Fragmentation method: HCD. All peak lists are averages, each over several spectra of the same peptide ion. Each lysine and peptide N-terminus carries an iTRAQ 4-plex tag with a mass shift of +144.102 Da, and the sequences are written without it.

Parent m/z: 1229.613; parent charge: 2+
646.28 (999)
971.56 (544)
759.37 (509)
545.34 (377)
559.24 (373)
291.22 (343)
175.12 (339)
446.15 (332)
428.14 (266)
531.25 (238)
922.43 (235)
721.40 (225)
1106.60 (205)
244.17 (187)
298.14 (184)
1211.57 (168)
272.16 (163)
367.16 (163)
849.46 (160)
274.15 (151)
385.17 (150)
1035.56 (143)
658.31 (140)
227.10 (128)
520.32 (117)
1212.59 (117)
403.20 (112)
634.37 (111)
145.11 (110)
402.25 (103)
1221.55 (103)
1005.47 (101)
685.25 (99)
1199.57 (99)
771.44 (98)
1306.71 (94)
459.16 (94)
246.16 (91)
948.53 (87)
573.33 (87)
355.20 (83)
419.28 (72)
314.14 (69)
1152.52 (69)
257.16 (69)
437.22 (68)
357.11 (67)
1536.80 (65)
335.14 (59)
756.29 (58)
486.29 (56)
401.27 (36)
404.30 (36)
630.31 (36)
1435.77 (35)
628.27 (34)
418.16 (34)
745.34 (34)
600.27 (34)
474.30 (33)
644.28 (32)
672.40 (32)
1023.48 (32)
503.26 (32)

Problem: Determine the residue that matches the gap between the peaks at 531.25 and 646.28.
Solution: Measured gap 115.03 versus residue mass 115.03: a match to aspartate (D).

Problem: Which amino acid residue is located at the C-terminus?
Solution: K (lysine).

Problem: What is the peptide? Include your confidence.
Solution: EEQDLYTESIASVQSNTQK - almost certain

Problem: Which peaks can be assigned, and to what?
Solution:
646.28	b4
759.37	b5
291.22	y1
531.25	b3
922.43	b6
721.40	y5
1106.60	y9
272.16	int. SIA
849.46	y6
274.15	b1
1035.56	y8
520.32	y3
403.20	b2
634.37	y4
145.11	cleaved tag
402.25	y2-NH3
1221.55	b9-H2O
1005.47	b7-H2O
1306.71	y11
246.16	a1
948.53	y7
419.28	y2
1152.52	b8
1536.80	y13
401.27	y2-H2O
1435.77	y12
628.27	b4-H2O
1023.48	b7
503.26	a3

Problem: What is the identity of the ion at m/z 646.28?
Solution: The identity of the m/z 646.28 peak is b4: the first 4 residues (EEQD), charge 1+.